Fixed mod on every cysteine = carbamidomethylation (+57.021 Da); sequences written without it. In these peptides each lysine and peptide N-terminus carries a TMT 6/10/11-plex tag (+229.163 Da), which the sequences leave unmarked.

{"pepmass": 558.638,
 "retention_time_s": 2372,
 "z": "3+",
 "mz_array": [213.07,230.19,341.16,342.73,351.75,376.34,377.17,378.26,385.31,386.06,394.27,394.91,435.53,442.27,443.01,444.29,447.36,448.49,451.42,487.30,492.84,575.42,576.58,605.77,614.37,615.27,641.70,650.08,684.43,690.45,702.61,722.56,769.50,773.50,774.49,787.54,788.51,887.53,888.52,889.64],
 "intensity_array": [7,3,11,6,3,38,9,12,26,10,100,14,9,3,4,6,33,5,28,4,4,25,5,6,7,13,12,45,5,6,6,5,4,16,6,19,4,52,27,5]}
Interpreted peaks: 376.34 y1; 377.17 y1 isotope; 378.26 b5-H2O++; 385.31 y5-H2O++; 394.27 y5++; 435.53 b6-H2O++; 442.27 y6-H2O++; 444.29 b6++; 447.36 y2; 448.49 y2 isotope; 451.42 y6++; 487.30 b2; 492.84 b7++; 575.42 y3; 576.58 y3 isotope; 614.37 b9++; 615.27 b3; 650.08 b10++; 684.43 b4-H2O; 690.45 y4; 769.50 y5-H2O; 773.50 b5; 774.49 b5 isotope; 787.54 y5; 788.51 y5 isotope; 887.53 b6; 888.52 b6 isotope
First choice: AWQSANPDQAK, high
Formula: C68[13C]8H118N18[15N]2O22
Calculated mass: 1672.8939 Da
Intensity explained: 85%
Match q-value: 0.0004
Order not fixed by the main ion series: A1-W2, S4-A5

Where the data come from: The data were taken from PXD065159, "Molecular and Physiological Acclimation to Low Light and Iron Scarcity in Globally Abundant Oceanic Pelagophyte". The sample was obtained from Pelagomonas calceolata. Sample conditions: strain: CCMP1756; material: cells; medium: Aquil synthetic seawater; mixed conditions: iron replete, deplete and resupply at high and low light, day and night, plus pooled reference; fraction: 9. Cleavage enzyme: trypsin. MS/MS on LTQ Orbitrap Velos, fragmentation by CID. MS2 resolution: low (0.5 m/z tolerance).